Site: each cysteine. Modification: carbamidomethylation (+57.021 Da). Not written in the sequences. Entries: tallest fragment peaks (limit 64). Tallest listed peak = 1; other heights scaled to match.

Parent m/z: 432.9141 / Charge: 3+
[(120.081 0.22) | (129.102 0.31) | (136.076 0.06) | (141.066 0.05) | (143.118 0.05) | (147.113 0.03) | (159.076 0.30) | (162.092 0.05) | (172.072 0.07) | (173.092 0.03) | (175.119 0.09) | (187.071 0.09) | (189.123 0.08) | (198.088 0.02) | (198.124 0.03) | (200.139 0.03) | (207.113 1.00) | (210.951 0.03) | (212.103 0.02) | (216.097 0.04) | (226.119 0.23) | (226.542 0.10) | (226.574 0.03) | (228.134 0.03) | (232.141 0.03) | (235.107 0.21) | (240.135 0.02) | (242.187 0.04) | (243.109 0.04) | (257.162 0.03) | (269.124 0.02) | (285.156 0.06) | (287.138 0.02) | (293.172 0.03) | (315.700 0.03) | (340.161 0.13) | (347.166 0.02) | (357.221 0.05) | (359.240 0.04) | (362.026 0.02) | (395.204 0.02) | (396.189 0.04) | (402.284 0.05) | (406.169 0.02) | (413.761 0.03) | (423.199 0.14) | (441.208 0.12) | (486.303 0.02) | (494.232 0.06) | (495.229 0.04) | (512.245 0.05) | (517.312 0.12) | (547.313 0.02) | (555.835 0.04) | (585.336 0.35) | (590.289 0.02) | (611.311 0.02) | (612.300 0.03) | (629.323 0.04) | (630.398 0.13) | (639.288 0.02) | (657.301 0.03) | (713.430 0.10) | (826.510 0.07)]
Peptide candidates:
* DAGNILKPELAR - firm
Modifications: none
Molecular formula: C56H97N17O18
Monoisotopic mass: 1295.7197 Da
Explained intensity: 25%
Source protein: ATPase with chaperone activity, ATP-binding subunit (Ferpe_0227, H9UA35)
Protein positions: 296-307
Species: Fervidobacterium pennivorans
Measured neutral mass: 1295.720 Da
Termini: one end was not made by the enzyme
Residues whose order the peaks leave open: D1-A2, G3-I5, P8-E9, L10-A11
Peaks accounted for: 175.12 y1 +R, 359.24 y3 +LA, 585.34 y5 +PE, 293.17 y5^2+, 713.43 y6 +K, 357.22 y6^2+, 826.51 y7 +L, 413.76 y7^2+, 555.84 y10^2+ +GNI, 187.07 b2 +DA, 159.08 a2, 216.10 a3, 243.11 int(AGN), 285.16 int(GNI)

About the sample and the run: The analysed material came from Fervidobacterium pennivorans DSM 9078. Conditions of this sample: strain: DSM 9078; genome: CP003260. The peptides result from digestion with trypsin. Instrument used: Orbitrap Exploris 480.